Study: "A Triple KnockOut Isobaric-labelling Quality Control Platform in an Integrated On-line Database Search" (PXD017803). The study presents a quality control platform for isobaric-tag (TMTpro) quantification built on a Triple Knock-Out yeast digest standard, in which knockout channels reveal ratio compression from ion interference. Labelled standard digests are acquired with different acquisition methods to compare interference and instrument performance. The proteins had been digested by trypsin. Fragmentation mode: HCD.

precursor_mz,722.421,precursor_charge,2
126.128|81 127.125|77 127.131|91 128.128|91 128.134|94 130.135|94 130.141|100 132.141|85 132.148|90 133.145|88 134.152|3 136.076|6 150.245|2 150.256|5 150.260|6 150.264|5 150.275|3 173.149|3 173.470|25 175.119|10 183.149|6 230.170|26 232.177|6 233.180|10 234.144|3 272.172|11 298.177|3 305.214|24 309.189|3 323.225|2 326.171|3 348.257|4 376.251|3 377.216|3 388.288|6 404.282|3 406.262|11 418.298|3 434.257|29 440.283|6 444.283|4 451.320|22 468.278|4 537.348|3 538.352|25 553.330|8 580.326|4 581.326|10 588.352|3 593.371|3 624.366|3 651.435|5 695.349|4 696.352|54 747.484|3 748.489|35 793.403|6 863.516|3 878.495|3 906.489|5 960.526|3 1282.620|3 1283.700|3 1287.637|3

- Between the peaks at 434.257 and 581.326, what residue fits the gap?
  The separation is 147.069, consistent with phenylalanine (F) at residue mass 147.068.

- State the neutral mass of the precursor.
  A neutral mass of 1442.827 Da follows from (m/z − 1.00728) × 2.

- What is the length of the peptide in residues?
  Number of residues: 7.

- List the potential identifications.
  [+304.2054]-EFDPISK[+304.2054]
Confidence: near certain, 99%

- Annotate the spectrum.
  451.320 -> y1 | 538.352 -> y2 | 651.435 -> y3 | 748.489 -> y4 | 863.516 -> y5 | 434.257 -> b1 | 581.326 -> b2 | 696.352 -> b3 | 793.403 -> b4 | 906.489 -> b5 | 406.262 -> a1 | 553.330 -> a2 | 878.495 -> a5 | 305.214 -> intact tag

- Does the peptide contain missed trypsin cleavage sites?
  No missed sites.

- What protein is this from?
  Cell division control protein 3 (CDC3, P32457), residues 423 to 429.

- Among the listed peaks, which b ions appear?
  b1, b2, b3, b4 and b5.